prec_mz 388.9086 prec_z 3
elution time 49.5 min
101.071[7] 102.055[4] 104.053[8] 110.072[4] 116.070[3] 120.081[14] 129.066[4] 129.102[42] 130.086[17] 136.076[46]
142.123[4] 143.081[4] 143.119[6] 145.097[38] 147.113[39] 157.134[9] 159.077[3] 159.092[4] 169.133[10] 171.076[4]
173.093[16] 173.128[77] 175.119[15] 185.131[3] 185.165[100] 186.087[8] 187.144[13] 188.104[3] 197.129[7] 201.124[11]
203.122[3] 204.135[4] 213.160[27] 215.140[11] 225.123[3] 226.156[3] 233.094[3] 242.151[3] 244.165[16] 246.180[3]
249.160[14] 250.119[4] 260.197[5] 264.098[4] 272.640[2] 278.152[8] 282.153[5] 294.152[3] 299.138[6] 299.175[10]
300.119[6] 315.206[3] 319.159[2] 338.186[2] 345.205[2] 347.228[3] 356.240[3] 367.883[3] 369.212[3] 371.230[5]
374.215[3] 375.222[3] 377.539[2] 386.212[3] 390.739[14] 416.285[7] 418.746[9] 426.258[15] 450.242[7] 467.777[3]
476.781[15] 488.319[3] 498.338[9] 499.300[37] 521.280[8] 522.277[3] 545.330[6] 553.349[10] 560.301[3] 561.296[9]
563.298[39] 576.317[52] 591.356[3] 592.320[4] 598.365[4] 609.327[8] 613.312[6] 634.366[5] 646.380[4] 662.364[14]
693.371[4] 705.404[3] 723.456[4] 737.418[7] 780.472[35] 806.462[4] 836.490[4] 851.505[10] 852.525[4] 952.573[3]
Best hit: VITAGGIHGVIK (prob. 99%)
Modifications: none
Theoretical neutral mass: 1163.7026 Da
Precursor mass error: +1.1 ppm
Share of listed intensity explained: 34%
Bond coverage: 9 of 11
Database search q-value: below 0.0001
From protein: Sec translocon accessory complex subunit YajC (yajC, A0A414ZZ88)
Measured neutral mass: 1163.704 Da
Order taken from the database: V1-I2, G6-I7
Peak annotations: y1+ 147.113; y2+ 260.197; y4+ 416.285; y5+ 553.349; y7+ 723.456; y8+ 780.472; y8++ 390.739; y9+ 851.505; y9++ 426.258; y10+ 952.573; y10++ 476.781; b2+ 213.160; b8++ 375.222; b9+ 806.462; y1-H2O+ 129.102; y1-NH3+ 130.086; y10-H2O++ 467.777; a2+ 185.165; AGG internal 186.087; H immonium 110.072
Likely also present: NTIVKDFTVK, 3+, precursor 388.89. Ions: y2+ 246.180; y3+ 347.228; y5+ 609.327; y6+ 737.418; y7+ 836.490

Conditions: Digestion: trypsin. For these measurements the instrument was Orbitrap Exploris 480 and fragmentation was done by HCD.